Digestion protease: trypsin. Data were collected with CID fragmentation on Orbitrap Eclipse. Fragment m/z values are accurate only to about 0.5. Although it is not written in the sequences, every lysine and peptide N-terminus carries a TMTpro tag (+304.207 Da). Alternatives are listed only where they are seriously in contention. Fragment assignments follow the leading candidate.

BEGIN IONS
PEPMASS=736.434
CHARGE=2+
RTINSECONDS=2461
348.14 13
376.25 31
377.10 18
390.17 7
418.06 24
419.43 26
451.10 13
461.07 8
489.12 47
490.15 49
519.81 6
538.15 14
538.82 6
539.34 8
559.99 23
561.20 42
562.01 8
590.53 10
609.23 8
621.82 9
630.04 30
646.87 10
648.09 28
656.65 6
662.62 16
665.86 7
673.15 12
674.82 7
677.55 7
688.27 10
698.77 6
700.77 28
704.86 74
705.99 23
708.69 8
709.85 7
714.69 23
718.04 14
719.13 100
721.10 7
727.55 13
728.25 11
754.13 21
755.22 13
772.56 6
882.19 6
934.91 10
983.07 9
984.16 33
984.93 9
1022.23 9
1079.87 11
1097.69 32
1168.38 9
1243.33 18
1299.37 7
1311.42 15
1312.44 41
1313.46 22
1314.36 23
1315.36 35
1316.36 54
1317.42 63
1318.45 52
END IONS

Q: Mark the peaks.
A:
ion	m/z
y1 +K	451.10
y2 +S	538.15
y4 +SE	754.13
y5 +Q	882.19
b1 +A	376.25
b2 +I	489.12
a1	348.14
a2	461.07
parent-H2O(2+)	727.55
y4 isotope	755.22

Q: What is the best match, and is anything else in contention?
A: AITQSESK (confident)

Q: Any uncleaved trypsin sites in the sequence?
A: No missed cleavages.

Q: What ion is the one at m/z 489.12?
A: m/z 489.12 is assigned as b2, that is, the first 2 residues (AI), charge 1+.

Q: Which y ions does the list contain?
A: y1, y2, y4 and y5.

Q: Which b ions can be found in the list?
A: b1 and b2.